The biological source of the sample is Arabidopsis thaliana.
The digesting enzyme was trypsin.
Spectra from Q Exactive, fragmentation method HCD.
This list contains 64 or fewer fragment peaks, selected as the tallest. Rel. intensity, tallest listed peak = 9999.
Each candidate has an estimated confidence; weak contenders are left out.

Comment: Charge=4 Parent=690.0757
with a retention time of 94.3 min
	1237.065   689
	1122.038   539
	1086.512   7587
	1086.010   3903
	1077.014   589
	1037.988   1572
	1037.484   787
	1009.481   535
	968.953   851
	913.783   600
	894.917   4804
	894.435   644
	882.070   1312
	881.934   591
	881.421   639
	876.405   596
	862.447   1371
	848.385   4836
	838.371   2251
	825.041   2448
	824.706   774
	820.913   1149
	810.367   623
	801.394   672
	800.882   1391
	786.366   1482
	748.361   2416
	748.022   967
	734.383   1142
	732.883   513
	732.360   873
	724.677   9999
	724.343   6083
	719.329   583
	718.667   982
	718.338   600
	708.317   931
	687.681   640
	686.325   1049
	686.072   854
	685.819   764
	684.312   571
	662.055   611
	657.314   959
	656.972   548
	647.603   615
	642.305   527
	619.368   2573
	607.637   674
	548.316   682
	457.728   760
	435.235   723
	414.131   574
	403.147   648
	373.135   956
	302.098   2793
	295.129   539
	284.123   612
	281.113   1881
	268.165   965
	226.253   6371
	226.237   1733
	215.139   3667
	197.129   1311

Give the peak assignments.
b2-18 at 197.129 | b2 at 215.139 | b3-18 at 268.165 | int. DAP at 284.123 | int. ADD at 302.098 | int. ADDA at 373.135 | int. TADD at 403.147 | y3 at 435.235 | y4 at 548.316 | precursor-17(4+) at 685.819 | precursor-17(4+) M+1 at 686.072 | precursor-17(4+) M+2 at 686.325 | y18(3+) at 724.343 | y18(3+) M+1 at 724.677 | y12(2+) at 732.360 | y6 at 734.383 | y19(3+) at 748.022 | y19(3+) M+1 at 748.361 | y20(3+) at 786.366 | y13(2+) at 800.882 | y21(3+) at 824.706 | y22(3+) at 848.385 | y7 at 862.447 | y23(3+) at 882.070 | y17(2+) at 1037.484 | y17(2+) M+1 at 1037.988 | y18-18(2+) at 1077.014 | y18(2+) at 1086.010 | y18(2+) M+1 at 1086.512

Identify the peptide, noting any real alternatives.
- ITADDAPGETWHMVFSHQGEIPYR 99%

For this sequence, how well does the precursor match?
The error is +3.0 ppm relative to the theoretical m/z of 690.0736.

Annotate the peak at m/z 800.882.
The ion y13(2+) accounts for m/z 800.882: the last 13 residues (HMVFSHQGEIPYR), charge 2+.

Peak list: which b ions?
b2.